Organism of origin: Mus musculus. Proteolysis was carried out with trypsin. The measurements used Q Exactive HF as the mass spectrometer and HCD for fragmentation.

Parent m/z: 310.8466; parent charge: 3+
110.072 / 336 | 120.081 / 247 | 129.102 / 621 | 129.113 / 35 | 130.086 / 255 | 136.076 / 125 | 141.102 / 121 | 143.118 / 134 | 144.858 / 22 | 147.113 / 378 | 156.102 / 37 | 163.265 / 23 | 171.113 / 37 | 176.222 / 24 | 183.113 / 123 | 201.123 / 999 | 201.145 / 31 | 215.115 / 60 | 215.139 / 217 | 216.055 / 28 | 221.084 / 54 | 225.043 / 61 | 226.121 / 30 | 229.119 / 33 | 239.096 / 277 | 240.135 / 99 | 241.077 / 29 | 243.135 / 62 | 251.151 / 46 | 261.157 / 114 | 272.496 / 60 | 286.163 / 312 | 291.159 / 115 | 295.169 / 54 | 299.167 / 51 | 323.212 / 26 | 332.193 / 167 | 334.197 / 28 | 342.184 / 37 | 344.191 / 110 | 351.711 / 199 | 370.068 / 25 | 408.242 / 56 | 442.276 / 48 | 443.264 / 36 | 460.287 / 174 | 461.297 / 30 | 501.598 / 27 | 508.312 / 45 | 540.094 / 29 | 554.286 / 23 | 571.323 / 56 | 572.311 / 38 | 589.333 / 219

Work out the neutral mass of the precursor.
929.518 Da, where the mass equals 3 times (m/z − 1.00728).

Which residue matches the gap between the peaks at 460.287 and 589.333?
gap=129.046; residue=glutamate (E); residue mass=129.043

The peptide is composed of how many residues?
Length: 8 residues.

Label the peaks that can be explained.
129.102 is y1-18, 130.086 is y1-17, 147.113 is y1, 201.123 is a2, 215.139 is int(LE-28), 229.119 is b2, 243.135 is int(LE), 261.157 is y2, 286.163 is y5-18^2, 295.169 is y5^2, 332.193 is y3, 351.711 is y6^2, 442.276 is y4-18, 443.264 is y4-17, 460.287 is y4, 571.323 is y5-18, 572.311 is y5-17, 589.333 is y5

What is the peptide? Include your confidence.
DLLEKANK
Probability: 0.99
Also possible: -

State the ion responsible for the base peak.
The peak at m/z 201.123 is a2: the first 2 residues (DL), charge 1+, minus CO.

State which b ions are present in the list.
b2.

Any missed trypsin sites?
n = 1; after K5.

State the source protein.
Calbindin (Calb1, P12658), residues 129 to 136.